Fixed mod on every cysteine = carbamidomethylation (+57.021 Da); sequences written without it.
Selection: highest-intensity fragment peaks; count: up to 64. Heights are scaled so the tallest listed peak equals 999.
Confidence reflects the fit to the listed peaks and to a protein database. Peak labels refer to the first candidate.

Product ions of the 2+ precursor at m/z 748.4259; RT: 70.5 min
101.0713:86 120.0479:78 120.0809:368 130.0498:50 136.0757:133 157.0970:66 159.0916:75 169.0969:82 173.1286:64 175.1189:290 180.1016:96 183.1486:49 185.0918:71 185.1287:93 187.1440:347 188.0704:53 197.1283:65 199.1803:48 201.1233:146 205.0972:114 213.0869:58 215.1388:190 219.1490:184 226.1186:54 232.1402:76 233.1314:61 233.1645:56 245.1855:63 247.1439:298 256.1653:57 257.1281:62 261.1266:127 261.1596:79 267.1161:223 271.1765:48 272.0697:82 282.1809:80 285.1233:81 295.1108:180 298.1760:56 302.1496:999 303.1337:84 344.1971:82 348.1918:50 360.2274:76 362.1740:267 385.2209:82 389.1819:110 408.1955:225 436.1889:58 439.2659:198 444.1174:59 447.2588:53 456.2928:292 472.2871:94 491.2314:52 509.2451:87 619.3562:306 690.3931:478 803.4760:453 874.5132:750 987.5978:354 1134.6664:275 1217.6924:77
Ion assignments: 874.5132 (y8); 690.3931 (y6); 803.4760 (y7); 120.0809 (F immonium); 987.5978 (y9); 187.1440 (a2); 619.3562 (y5); 456.2928 (y4); 175.1189 (y1); 1134.6664 (y10); 362.1740 (b3); 408.1955 (int. LM(+15.99)F); 267.1161 (int. M(+15.99)F-28); 439.2659 (y4-17); 215.1388 (b2); 295.1108 (int. M(+15.99)F); 136.0757 (Y immonium); 261.1266 (int. LM(+15.99)); 185.1287 (int. LA); 509.2451 (b4); 169.0969 (int. PA); 282.1809 (int. PAL); 261.1596 (int. FL); 197.1283 (b2-18); 233.1314 (int. LM(+15.99)-28); 256.1653 (int. AIA); 233.1645 (int. FL-28); 298.1760 (b3-64); 491.2314 (b4-18); 348.1918 (int. IAY); 271.1765 (y2-17)
Interpretation: TLM(+15.99)FLAIAYPALR (high, 90%)
Modifications: oxidation on M3
Chemical formula: C71H114N16O17S
Precursor mass error: +6.9 ppm
Intensity explained: 63%
Bond coverage: 9 of 12
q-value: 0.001

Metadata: The sample was sourced from Synechococcus elongatus PCC 7942 = FACHB-805. Conditions of this sample: strain: PCC 7942; material: isolated thylakoid membranes; genotype: wild type; medium: BG11; treatment: growth light (40 µmol photons m-2 s-1); time: 14 days. The enzyme used for digestion was trypsin. Acquired on Q Exactive.